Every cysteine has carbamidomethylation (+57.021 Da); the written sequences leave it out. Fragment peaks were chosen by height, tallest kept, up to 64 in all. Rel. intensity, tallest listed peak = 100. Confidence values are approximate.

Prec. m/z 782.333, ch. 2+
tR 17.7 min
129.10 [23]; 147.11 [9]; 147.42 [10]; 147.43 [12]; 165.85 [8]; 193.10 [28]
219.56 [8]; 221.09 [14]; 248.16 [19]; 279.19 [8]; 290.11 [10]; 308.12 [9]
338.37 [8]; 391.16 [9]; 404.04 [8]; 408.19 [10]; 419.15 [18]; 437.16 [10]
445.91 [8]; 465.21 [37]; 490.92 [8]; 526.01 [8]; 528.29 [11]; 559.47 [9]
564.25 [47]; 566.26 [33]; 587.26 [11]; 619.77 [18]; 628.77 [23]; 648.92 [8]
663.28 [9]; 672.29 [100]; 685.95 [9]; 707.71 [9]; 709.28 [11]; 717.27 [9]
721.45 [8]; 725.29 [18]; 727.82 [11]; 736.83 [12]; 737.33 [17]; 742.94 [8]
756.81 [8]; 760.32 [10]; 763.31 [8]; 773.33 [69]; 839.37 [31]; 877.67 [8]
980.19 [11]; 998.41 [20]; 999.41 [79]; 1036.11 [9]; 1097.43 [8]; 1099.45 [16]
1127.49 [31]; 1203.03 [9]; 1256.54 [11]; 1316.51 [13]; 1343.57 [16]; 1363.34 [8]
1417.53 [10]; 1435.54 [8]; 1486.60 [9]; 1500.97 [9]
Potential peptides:
#1 GYSEKCCLTGCTK [near certain]
Calculated monoisotopic mass: 1562.6527 Da
Bonds covered: 10 of 12
Observed mass: 1562.651 Da
What each peak is: 129.10 = y1-H2O, 147.11 = y1, 193.10 = a2, 221.09 = b2, 248.16 = y2, 290.11 = b3-H2O, 308.12 = b3, 391.16 = y3-NH3, 408.19 = y3, 419.15 = b4-H2O, 437.16 = b4, 465.21 = y4, 564.25 = y9++, 566.26 = y5, 619.77 = y10-H2O++, 628.77 = y10++, 663.28 = y11-H2O++, 672.29 = y11++, 709.28 = b12++, 725.29 = b6, 773.33 = precursor-H2O++, 839.37 = y7, 998.41 = b8, 999.41 = y8, 1099.45 = b9, 1127.49 = y9, 1256.54 = y10, 1316.51 = b11, 1343.57 = y11, 1417.53 = b12

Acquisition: The sample: run type: standard. The data were collected using HCD fragmentation. Origin: chemical peptide synthesis.